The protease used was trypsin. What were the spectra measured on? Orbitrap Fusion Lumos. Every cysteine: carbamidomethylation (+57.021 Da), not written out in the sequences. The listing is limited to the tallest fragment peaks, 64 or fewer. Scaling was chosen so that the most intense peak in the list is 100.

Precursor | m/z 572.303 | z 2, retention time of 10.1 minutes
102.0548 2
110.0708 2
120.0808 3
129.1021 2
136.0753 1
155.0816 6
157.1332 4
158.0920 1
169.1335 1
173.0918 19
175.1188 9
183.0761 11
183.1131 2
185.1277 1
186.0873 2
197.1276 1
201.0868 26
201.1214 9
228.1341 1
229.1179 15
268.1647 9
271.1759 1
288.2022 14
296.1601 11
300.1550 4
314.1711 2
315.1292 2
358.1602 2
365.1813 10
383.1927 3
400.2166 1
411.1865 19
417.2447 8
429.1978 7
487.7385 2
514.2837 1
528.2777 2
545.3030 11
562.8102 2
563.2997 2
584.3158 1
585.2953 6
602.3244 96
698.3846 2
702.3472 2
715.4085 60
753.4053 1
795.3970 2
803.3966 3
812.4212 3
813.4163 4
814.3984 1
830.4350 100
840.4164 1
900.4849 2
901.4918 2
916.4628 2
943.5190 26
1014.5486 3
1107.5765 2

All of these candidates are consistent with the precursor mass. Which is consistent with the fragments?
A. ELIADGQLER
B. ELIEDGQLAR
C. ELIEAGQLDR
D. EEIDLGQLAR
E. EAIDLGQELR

The answer is E.

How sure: 99%
Peak annotations: 102.0548 (a1), 157.1332 (int(AI-CO)), 158.0920 (y1-NH3), 173.0918 (a2), 175.1188 (y1), 183.0761 (b2-H2O), 185.1277 (int(AI)), 186.0873 (int(GQ)), 201.0868 (b2), 201.1214 (int(ID-CO)), 229.1179 (int(ID)), 271.1759 (y2-NH3), 288.2022 (y2), 296.1601 (b3-H2O), 300.1550 (int(AID)), 314.1711 (b3), 315.1292 (int(GQE)), 400.2166 (y3-NH3), 411.1865 (b4-H2O), 417.2447 (y3), 429.1978 (b4), 528.2777 (y4-NH3), 545.3030 (y4), 563.2997 (prec-H2O++), 584.3158 (y5-H2O), 585.2953 (y5-NH3), 602.3244 (y5), 698.3846 (y6-NH3), 715.4085 (y6), 812.4212 (y7-H2O), 813.4163 (y7-NH3), 830.4350 (y7), 943.5190 (y8), 1014.5486 (y9)